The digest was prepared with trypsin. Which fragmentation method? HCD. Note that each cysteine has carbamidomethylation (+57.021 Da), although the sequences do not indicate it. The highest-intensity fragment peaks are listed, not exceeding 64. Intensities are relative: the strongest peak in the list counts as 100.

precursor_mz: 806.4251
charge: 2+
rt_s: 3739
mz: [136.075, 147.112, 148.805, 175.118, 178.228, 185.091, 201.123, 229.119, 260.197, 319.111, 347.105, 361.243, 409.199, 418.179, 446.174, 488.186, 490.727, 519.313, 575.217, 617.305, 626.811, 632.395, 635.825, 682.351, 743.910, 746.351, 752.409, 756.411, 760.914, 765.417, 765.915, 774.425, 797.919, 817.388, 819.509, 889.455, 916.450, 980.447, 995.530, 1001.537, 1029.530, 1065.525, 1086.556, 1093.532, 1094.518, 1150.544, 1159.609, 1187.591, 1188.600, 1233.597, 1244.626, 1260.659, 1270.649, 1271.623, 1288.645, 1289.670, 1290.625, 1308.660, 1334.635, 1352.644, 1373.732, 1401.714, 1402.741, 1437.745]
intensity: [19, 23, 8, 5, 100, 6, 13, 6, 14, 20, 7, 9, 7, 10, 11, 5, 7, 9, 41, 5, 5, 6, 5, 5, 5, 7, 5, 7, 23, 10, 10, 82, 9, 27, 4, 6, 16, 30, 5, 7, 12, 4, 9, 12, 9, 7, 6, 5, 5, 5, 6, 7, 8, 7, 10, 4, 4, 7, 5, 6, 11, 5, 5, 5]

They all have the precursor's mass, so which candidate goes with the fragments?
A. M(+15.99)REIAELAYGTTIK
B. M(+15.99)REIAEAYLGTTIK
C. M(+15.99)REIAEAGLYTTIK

Answer: B, M(+15.99)REIAEAYLGTTIK.

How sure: 99%
Interpreted peaks: 136.075: imm(Y) | 147.112: y1 | 260.197: y2 | 361.243: y3 | 409.199: b7++ | 490.727: b8++ | 519.313: y5 | 617.305: b5 | 632.395: y6 | 682.351: b6-CH4SO | 746.351: b6 | 774.425: parent-CH4SO++ | 817.388: b7 | 916.450: b8-CH4SO | 980.447: b8 | 995.530: y9 | 1029.530: b9-CH4SO | 1086.556: b10-CH4SO | 1093.532: b9 | 1150.544: b10 | 1233.597: b11-H2O | 1288.645: b12-CH4SO | 1334.635: b12-H2O | 1352.644: b12